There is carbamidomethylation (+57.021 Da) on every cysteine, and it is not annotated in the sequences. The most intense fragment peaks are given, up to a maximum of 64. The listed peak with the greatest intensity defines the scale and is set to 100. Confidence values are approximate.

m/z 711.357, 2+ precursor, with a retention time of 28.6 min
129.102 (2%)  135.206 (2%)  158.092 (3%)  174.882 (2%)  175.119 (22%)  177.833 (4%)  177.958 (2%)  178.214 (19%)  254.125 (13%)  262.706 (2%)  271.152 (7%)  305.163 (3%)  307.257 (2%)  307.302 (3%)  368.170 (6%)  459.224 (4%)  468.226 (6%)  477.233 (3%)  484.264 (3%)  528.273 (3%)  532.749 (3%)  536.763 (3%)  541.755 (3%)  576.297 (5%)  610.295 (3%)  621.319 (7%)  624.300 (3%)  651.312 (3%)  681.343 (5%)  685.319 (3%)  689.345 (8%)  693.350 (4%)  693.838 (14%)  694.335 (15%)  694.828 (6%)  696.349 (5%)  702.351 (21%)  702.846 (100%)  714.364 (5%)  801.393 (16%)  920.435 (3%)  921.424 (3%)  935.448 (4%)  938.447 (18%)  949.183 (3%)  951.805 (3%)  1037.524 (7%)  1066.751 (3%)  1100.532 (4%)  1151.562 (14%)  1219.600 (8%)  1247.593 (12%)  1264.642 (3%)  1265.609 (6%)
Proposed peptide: NRNVHSGSTFFR
Reliability: almost certain, 99%
Mods: none | Explained intensity: 69% | Bond coverage: 8 of 11 | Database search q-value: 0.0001
Assignments: 158.092 [y1-NH3], 175.119 [y1], 254.125 [b2-NH3], 271.152 [b2], 305.163 [y2-NH3], 368.170 [b3-NH3], 468.226 [b9-H2O 2+], 477.233 [b9 2+], 484.264 [b4], 541.755 [b10-H2O 2+], 621.319 [b5], 624.300 [b11 2+], 696.349 [y6-H2O], 702.351 [p-H2O 2+], 702.846 [p-NH3 2+], 714.364 [y6], 801.393 [y7], 920.435 [y8-H2O], 921.424 [y8-NH3], 935.448 [b9-H2O], 938.447 [y8], 1037.524 [y9], 1100.532 [b10], 1151.562 [y10], 1219.600 [a11], 1247.593 [b11]

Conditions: The origin of the sample is Macaca mulatta. Sample conditions: material: depleted plasma; health: cortical injury of primary motor cortex; time: 14 days after injury (before second infusion). Digestion protease: trypsin. The measurements used Orbitrap Fusion Lumos as the mass spectrometer and HCD for fragmentation.